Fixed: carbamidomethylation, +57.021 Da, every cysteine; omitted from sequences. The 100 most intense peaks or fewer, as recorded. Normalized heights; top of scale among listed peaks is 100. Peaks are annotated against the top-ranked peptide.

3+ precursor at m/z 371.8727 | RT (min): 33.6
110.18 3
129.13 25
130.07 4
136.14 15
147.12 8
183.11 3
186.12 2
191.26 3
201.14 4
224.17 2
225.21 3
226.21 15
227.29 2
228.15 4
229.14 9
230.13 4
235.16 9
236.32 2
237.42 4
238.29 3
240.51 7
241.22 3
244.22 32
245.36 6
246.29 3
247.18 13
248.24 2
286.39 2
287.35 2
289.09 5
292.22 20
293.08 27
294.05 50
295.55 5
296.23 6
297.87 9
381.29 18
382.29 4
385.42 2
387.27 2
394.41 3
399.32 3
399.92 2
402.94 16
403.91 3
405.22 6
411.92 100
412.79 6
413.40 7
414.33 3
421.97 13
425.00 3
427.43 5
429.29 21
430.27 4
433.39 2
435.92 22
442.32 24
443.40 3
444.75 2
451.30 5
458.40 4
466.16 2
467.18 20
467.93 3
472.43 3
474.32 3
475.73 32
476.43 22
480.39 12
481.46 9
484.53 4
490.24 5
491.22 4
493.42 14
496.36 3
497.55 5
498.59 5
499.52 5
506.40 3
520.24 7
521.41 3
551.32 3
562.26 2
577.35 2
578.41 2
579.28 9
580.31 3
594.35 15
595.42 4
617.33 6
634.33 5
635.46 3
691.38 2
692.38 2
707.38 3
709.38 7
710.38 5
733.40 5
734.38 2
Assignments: 147.12 -> y1+ +K, 244.22 -> y2+ +P, 381.29 -> y3+ +H, 480.39 -> y4+ +V, 594.35 -> y5+ +N, 297.87 -> y5++, 709.38 -> y6+ +D, 411.92 -> y7++ +L, 475.73 -> y8++ +K, 292.22 -> b2+ +YK, 405.22 -> b3+ +L, 520.24 -> b4+ +D, 634.33 -> b5+ +N, 733.40 -> b6+ +V, 435.92 -> b7++ +H, 129.13 -> y1-H2O+, 226.21 -> y2-H2O+, 402.94 -> y7-H2O++, 110.18 -> immonium H, 136.14 -> immonium Y, 382.29 -> y3+ isotope, 521.41 -> b4+ isotope, 595.42 -> y5+ isotope, 734.38 -> b6+ isotope
Rank 1: YKLDNVHPK
Probability: 99%
Theoretical neutral mass: 1112.5978 Da
Mass error: -1.4 ppm
Bond coverage: 8 of 8
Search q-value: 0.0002
Observed mass: 1112.596 Da
Order taken from the database: none

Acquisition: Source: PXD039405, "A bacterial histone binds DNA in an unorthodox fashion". Sample details: organism: Bdellovibrio bacteriovorus; material: cells; extract: sucrose gradient top fraction (soluble cytosolic proteins); method: LTQ Orbitrap Velos, CID, 120 min stepped gradient. Protein cleavage by trypsin. How were the ions fragmented? By CID. Fragment m/z values are accurate only to about 0.5.